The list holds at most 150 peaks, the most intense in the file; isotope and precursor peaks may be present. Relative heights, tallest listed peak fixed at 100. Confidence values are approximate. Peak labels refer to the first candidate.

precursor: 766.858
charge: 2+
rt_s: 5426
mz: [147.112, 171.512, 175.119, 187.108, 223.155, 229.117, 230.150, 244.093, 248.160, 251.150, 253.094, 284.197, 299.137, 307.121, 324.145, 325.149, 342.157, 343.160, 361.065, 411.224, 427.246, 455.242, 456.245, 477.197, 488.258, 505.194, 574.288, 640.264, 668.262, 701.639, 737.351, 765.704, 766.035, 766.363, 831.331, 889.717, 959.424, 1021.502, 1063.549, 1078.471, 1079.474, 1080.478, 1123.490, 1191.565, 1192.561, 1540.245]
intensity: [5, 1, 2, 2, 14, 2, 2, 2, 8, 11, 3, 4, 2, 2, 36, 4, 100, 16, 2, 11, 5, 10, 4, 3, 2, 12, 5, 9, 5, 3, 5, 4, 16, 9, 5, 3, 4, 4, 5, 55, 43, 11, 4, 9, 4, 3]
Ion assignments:
| m/z | ion |
|---|---|
| 342.157 | b3 |
| 1078.471 | y8 |
| 1079.474 | y8 iso1 |
| 324.145 | b3-H2O |
| 343.160 | b3 iso1 |
| 223.155 | internal HI-CO |
| 505.194 | internal PEDY |
| 411.224 | y3 |
| 251.150 | internal HI |
| 1080.478 | y8 iso2 |
| 455.242 | b4 |
| 1191.565 | y9 |
| 248.160 | y2 |
| 147.112 | y1 |
| 427.246 | a4 |
| 737.351 | y5 |
| 574.288 | y4 |
| 325.149 | b3-H2O iso1 |
| 1192.561 | y9 iso1 |
| 456.245 | b4 iso1 |
| 959.424 | b8 |
| 230.150 | y2-H2O |
Peptide candidates:
1) GFHIPEDYYYTK | very high, 99%
Modified residues: none
Calculated mass: 1531.6983 Da
Share of listed intensity explained: 79%
Protein: Glycine cleavage system H protein (gcvH, A0A1Z3NBC6)
Protein positions: 2-13
Organism: Bdellovibrio bacteriovorus
Neutral mass: 1531.701 Da
Stretches of unproven order: G1-H3, P5-D7

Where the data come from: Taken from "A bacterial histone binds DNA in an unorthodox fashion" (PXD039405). Conditions of this sample: organism: Bdellovibrio bacteriovorus; material: cells; extract: whole cell extract; method: Q Exactive, HCD, 120 min gradient. Proteins were subjected to digestion with trypsin. Peptide fragmentation: HCD.